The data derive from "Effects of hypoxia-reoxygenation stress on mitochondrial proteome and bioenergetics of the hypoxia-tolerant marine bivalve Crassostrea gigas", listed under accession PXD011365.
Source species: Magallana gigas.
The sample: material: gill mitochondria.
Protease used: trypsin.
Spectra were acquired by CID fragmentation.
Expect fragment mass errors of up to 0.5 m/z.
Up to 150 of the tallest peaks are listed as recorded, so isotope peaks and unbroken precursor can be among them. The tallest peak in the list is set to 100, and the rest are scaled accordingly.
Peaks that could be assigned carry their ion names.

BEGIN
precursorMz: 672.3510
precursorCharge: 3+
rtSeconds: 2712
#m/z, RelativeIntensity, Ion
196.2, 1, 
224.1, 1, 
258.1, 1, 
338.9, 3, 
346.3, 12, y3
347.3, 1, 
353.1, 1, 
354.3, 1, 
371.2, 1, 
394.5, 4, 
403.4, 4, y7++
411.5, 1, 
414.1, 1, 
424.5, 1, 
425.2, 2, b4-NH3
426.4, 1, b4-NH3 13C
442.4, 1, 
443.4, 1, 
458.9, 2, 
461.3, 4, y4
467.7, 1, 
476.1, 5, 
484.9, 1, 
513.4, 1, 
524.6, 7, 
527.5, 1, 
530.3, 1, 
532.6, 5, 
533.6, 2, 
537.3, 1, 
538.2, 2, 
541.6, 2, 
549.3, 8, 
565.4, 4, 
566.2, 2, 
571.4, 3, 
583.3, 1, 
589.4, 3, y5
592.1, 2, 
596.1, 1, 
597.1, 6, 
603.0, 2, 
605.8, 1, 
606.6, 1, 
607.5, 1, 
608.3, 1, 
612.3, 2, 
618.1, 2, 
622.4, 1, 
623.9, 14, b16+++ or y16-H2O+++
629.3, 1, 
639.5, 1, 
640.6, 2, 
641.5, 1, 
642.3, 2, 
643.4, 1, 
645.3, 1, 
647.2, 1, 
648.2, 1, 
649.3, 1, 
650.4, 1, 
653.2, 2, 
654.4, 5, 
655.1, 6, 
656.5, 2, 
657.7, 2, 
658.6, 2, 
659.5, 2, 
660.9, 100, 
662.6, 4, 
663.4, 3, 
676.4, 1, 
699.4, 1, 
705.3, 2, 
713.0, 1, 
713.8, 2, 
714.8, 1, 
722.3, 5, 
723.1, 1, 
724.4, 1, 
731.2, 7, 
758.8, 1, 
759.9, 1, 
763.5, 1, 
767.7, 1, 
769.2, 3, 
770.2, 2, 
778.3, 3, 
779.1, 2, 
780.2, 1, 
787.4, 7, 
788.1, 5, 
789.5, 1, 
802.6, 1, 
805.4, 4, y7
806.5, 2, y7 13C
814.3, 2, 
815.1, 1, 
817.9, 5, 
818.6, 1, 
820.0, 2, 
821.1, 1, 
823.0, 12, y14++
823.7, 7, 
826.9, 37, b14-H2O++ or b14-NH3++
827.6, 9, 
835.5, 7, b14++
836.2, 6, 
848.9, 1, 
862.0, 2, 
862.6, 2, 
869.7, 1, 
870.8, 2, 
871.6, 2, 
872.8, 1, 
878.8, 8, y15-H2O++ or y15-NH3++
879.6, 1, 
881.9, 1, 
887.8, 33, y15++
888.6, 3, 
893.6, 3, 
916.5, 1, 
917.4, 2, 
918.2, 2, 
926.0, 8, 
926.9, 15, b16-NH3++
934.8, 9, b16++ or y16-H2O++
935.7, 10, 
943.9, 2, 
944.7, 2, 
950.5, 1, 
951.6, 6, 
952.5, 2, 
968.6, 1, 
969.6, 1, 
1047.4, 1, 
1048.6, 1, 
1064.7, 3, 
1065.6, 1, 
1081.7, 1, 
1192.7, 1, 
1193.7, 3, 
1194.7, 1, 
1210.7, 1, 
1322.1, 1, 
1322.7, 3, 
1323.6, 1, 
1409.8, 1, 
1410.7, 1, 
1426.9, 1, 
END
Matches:
1. QLEALQRELEESKDAQK	0.99
Monoisotopic mass: 2014.0331 Da | Error: -1.0 ppm | Precursor neutral mass: 2014.031 Da